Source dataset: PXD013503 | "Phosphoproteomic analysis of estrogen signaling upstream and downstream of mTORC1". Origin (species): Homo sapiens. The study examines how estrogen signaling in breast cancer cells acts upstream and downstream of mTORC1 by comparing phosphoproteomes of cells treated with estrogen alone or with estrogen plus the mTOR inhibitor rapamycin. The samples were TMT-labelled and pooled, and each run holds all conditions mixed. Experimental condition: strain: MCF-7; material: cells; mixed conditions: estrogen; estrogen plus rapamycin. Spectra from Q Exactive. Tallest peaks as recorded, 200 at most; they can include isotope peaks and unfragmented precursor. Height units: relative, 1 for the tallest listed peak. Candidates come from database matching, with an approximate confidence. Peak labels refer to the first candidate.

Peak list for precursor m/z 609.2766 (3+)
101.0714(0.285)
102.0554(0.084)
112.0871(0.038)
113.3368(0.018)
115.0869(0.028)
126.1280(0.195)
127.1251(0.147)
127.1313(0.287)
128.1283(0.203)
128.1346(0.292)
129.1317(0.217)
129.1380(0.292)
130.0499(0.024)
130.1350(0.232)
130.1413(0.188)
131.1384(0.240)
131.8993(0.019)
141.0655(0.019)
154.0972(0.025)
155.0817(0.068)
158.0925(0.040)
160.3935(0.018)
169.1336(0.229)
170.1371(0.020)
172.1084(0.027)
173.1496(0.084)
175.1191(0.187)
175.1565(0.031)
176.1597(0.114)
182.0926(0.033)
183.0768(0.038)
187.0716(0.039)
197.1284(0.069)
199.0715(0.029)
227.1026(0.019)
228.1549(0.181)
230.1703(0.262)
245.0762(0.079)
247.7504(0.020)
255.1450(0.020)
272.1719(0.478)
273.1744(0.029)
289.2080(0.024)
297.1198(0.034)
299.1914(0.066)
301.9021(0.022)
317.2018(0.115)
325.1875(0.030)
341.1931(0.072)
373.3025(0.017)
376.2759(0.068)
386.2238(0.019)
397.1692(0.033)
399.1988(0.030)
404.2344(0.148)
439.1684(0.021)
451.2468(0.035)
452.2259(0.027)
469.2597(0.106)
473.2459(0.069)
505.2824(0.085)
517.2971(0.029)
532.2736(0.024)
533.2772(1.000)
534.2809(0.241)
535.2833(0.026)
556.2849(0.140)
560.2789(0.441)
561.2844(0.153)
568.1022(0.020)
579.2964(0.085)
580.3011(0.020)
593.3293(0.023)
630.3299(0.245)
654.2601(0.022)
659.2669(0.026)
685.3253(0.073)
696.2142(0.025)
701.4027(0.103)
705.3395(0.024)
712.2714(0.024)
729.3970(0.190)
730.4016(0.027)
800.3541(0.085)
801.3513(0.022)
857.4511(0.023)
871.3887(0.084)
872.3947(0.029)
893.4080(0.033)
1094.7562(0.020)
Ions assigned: 175.12 y1 +R, 272.17 y2 +P, 439.17 y3 +S(ph), 654.26 y5 +SQ, 317.20 b1 +(tmt)-S, 404.23 b2 +S, 533.28 b3 +E, 630.33 b4 +P, 729.40 b5 +V, 857.45 b6 +Q, 158.09 y1-NH3, 255.15 y2-NH3, 341.19 y3-H3PO4, 556.28 y5-H3PO4, 685.33 y6-H3PO4, 800.35 y7-H3PO4, 871.39 y8-H3PO4, 386.22 b2-H2O, 289.21 a1, 505.28 a3, 701.40 a5, 169.13 internal-PV-CO, 187.07 internal-AD, 197.13 internal-PV, 227.10 internal-EP, 245.08 internal-DE, 325.19 internal-PVQ, 101.07 immonium Q, 102.06 immonium E, 112.09 immonium R-NH3, 230.17 intact tag, 126.13 reporter ion, 127.13 reporter ion, 127.13 reporter ion, 128.13 reporter ion, 128.13 reporter ion, 129.13 reporter ion, 129.14 reporter ion, 130.14 reporter ion, 130.14 reporter ion, 131.14 reporter ion, 170.14 internal-PV-CO iso1, 273.17 y2 iso1, 534.28 b3 iso1, 535.28 b3 iso2, 730.40 b5 iso1, 801.35 y7-H3PO4 iso1, 872.39 y8-H3PO4 iso1
Best match: (tmt)-SSEPVQADESQS(ph)PR (confidence 99%)
Monoisotopic mass: 1824.8094 Da
Share of listed intensity explained: 76%
Bonds covered: 10 of 13
Protein: Tight junction protein ZO-3 (TJP3, O95049)
Residues: 845-858
Organism: Homo sapiens
Observed mass: 1824.808 Da
Stretches of unproven order: A7-E9, S10-Q11